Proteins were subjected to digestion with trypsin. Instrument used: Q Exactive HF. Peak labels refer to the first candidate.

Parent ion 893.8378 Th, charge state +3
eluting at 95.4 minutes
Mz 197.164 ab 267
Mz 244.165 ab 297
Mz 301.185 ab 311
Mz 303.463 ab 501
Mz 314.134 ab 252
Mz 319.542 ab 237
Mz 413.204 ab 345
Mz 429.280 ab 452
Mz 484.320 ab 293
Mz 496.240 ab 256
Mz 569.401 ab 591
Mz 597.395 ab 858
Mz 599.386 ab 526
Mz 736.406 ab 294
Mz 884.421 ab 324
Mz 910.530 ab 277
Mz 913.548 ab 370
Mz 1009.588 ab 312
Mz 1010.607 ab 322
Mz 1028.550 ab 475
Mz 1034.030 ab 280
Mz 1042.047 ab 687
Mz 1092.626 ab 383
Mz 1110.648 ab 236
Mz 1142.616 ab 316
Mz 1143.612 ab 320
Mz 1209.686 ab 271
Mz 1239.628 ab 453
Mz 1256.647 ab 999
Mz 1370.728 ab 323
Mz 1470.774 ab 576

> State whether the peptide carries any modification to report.
No, there is none to report.

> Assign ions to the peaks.
1256.647 (y12), 597.395 (b5), 1042.047 (y20²⁺), 569.401 (a5), 1470.774 (y14), 599.386 (y6), 1239.628 (y12-NH3), 429.280 (y4), 1092.626 (b10-H2O), 913.548 (y9), 413.204 (int PSEV), 1143.612 (y11 13C), 1142.616 (y11), 1009.588 (b9), 301.185 (y3), 244.165 (y2), 484.320 (b4), 910.530 (b8), 1209.686 (b11), 314.134 (int PSE), 1110.648 (b10)

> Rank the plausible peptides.
KLLEIPSEVTVTLNNDNTVAVKGPK
Estimated confidence: almost certain, 99%

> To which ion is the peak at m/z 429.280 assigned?
The ion y4 accounts for m/z 429.280: the last 4 residues (KGPK), charge 1+.

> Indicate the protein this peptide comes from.
Large ribosomal subunit protein uL6 (rplF, A0ABM5M3Q7), residues 7 to 31.

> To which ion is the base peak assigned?
The m/z 1256.647 peak is y12, meaning the last 12 residues (NNDNTVAVKGPK), charge 1+.